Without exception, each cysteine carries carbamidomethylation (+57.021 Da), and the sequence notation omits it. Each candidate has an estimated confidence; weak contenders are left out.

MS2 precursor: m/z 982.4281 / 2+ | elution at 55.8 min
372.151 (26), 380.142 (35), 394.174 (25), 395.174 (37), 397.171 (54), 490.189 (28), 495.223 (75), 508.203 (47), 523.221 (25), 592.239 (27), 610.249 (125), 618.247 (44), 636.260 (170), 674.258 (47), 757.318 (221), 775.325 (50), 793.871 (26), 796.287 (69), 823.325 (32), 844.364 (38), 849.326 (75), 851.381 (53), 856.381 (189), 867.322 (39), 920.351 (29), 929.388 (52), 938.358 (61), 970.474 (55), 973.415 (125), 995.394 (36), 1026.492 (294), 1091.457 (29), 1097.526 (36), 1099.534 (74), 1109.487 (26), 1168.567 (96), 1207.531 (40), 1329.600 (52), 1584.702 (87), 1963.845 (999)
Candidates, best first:
1. TYDQQCAAGLVFDTSCK (0.99)
Precursor error: -1.8 ppm
Matched intensity: 83%
Backbone bonds with an ion: 12 of 16
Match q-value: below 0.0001
Neutral mass: 1962.842 Da
Residues the ladder does not order: T1-D3, S15-K17
Peak assignments:
372.151 26 DQQ internal
380.142 35 b3
394.174 25 y3
395.174 37 unknown
397.171 54 unknown
490.189 28 b4-H2O
495.223 75 y4
508.203 47 b4
523.221 25 unknown
592.239 27 y5-H2O
610.249 125 y5
618.247 44 b5-H2O
636.260 170 b5
674.258 47 unknown
757.318 221 y6
775.325 50 unknown
793.871 26 unknown
796.287 69 b6
823.325 32 unknown
844.364 38 unknown
849.326 75 b7-H2O
851.381 53 unknown
856.381 189 y7
867.322 39 b7
920.351 29 b8-H2O
929.388 52 unknown
938.358 61 b8
970.474 55 unknown
973.415 125 p-H2O++
995.394 36 b9
1026.492 294 y9
1091.457 29 b10-NH3
1097.526 36 y10
1099.534 74 unknown
1109.487 26 unknown
1168.567 96 y11
1207.531 40 b11
1329.600 52 unknown
1584.702 87 y14
1963.845 999 p

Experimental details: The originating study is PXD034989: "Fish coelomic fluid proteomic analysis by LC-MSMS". The peptides come from proteins digested with trypsin. Instrument | timsTOF Pro.